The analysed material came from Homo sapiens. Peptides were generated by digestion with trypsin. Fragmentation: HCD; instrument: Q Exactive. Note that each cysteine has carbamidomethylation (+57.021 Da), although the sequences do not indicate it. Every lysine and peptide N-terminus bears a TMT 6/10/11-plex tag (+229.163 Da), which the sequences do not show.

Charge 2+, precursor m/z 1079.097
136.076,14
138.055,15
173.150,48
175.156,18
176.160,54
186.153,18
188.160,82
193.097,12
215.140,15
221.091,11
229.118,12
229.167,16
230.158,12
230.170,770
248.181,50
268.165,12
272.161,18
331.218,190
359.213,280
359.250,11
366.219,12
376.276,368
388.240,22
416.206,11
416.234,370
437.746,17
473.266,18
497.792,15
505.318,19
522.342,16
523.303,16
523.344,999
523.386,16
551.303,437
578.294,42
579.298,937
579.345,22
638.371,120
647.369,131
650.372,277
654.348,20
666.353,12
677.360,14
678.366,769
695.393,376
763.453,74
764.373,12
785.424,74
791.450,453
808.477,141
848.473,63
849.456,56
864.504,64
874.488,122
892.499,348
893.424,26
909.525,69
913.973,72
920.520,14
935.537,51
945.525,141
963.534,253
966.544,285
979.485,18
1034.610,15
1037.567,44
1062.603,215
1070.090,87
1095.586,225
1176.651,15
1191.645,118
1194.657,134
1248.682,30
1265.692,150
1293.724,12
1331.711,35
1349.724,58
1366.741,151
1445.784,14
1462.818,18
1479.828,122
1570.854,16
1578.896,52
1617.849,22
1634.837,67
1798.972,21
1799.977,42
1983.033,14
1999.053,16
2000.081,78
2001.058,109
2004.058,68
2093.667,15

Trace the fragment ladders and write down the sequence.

Precursor m/z 1079.097, charge 2+, neutral mass 2156.179 Da.

y ions read from the C-terminal end; the starting point is water plus a proton (19.018):
y1 376.276: +357.258 = K(+229.16)
y2 523.344: +147.068 = F
y3 638.371: +115.027 = D
y4 695.393: +57.022 = G
y5 808.477: +113.084 = L/I
y6 909.525: +101.048 = T
y7 966.544: +57.019 = G
y8 1095.586: +129.042 = E
y9 1194.657: +99.071 = V
y10 1265.692: +71.035 = A
y11 1366.741: +101.049 = T
y12 1479.828: +113.087 = L/I
y13 1578.896: +99.068 = V
y15 1798.972: +220.076 = perhaps G + Y (order unknown)
Intact peptide (MH+) less the final y ion: 358.21 = E with the terminal +229.16

In the b series, reading runs from the N-terminus and begins at a proton (1.007):
b1 359.213: +358.206 = E with the terminal +229.16
b2 416.234: +57.021 = G
b3 579.298: +163.064 = Y
b4 678.366: +99.068 = V
b5 791.450: +113.084 = L/I
b6 892.499: +101.049 = T
b7 963.534: +71.035 = A
b8 1062.603: +99.069 = V
b9 1191.645: +129.042 = E
b11 1349.724: +158.079 = perhaps A + S, or G + T (order unknown)
b(n) 1634.837: +285.113 = a gap of unknown composition
From the last b ion to the whole peptide (MH+ - H2O): 504.34 = perhaps F + K(+229.16) (order unknown)

Peptide matched to the spectrum: EGYVLTAVEGTIGDFK, computed mass 2156.177 Da. The mass differences alone cannot distinguish L from I.

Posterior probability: 99%
Peak labels:
imm. Y: 136.076
int GY-28: 193.097
int LT: 215.140
int GY: 221.091
int VE: 229.118
cleaved tag: 230.170
int TAV: 272.161
a(1): 331.218
b(1): 359.213
y(1)-17: 359.250
y(1): 376.276
a(2): 388.240
b(2): 416.234
y(2): 523.344
a(3): 551.303
b(3): 579.298
y(3): 638.371
a(4): 650.372
b(4): 678.366
y(4): 695.393
a(5): 763.453
b(5): 791.450
y(5): 808.477
a(6): 864.504
b(6)-18: 874.488
b(6): 892.499
y(6): 909.525
a(7): 935.537
b(7)-18: 945.525
b(7): 963.534
y(7): 966.544
a(8): 1034.610
b(8): 1062.603
p-18(2+): 1070.090
y(8): 1095.586
y(9)-18: 1176.651
b(9): 1191.645
y(9): 1194.657
y(10): 1265.692
b(11)-18: 1331.711
b(11): 1349.724
y(11): 1366.741
y(12): 1479.828
y(13): 1578.896
b(14): 1634.837
y(15): 1798.972
y(15) isotope: 1799.977